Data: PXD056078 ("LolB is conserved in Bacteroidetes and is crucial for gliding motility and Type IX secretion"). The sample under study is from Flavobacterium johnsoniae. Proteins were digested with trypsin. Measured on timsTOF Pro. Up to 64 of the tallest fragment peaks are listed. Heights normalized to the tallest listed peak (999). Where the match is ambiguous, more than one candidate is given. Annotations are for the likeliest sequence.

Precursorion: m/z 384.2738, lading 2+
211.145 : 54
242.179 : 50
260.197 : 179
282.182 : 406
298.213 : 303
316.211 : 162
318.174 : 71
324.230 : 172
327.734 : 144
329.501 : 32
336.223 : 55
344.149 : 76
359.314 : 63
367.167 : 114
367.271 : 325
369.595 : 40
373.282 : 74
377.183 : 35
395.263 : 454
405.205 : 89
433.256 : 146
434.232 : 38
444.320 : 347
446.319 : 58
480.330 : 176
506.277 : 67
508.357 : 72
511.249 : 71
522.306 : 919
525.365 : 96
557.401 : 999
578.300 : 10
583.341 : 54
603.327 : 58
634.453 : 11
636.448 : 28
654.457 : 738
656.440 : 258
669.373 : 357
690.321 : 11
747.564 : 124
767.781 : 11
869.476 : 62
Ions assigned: 211.145 = b2+ | 260.197 = y2+ | 282.182 = int(PLA) | 298.213 = int(LAL) | 324.230 = b3+ | 327.734 = y6++ | 367.271 = a4+ | 373.282 = y3+ | 395.263 = b4+ | 444.320 = y4+ | 508.357 = b5+ | 557.401 = y5+ | 654.457 = y6+
Interpretation: IPLALLK - very likely
Modifications: none; Precursor mass error: +1.8 ppm; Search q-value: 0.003; Observed mass: 766.533 Da; Residues whose order the peaks leave open: L6-K7